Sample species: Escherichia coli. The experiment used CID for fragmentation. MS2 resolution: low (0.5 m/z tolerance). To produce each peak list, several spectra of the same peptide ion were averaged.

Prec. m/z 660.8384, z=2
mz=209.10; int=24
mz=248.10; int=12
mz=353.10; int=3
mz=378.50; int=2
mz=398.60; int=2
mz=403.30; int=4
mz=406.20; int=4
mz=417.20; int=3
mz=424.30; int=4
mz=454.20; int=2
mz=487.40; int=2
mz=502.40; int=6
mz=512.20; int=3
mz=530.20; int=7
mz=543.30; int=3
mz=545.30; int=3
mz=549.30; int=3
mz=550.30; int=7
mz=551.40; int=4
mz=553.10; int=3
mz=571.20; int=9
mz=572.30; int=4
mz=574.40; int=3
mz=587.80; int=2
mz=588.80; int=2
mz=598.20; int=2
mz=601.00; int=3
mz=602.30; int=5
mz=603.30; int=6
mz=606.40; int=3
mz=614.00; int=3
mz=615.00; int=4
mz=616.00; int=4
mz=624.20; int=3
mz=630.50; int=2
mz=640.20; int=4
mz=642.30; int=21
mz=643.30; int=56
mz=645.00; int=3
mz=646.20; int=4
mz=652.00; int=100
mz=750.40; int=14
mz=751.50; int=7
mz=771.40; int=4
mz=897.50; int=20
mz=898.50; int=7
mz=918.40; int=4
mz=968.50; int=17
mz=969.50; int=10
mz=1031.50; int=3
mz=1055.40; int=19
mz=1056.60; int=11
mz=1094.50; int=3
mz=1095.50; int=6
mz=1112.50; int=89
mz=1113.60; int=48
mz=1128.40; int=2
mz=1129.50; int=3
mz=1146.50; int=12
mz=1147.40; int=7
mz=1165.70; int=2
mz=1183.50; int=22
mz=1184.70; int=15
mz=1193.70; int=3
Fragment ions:
403.30 → y3
550.30 → y4
750.40 → y6
897.50 → y7
968.50 → y8
1055.40 → y9
1112.50 → y10
1183.50 → y11
209.10 → b2
353.10 → b4
424.30 → b5
571.20 → b6
771.40 → b8
918.40 → b9
1031.50 → b10
1146.50 → b11
1094.50 → y10-H2O
1095.50 → y10-NH3
248.10 → b3-H2O
406.20 → b5-H2O
640.20 → b7-H2O
652.00 → precursor-H2O++
572.30 → b6 iso1
751.50 → y6 iso1
898.50 → y7 iso1
969.50 → y8 iso1
1056.60 → y9 iso1
1113.60 → y10 iso1
1147.40 → b11 iso1
1184.70 → y11 iso1
Rank 1: HAGSAFSLFIDR 99%
Modified residues: none
Formula: C60H89N17O17
Theoretical neutral mass: 1319.6622 Da
Share of listed intensity explained: 73%
Source protein: HTH-type transcriptional regulator PgrR (pgrR, P77333)
Order not shown by the fragments: S7-L8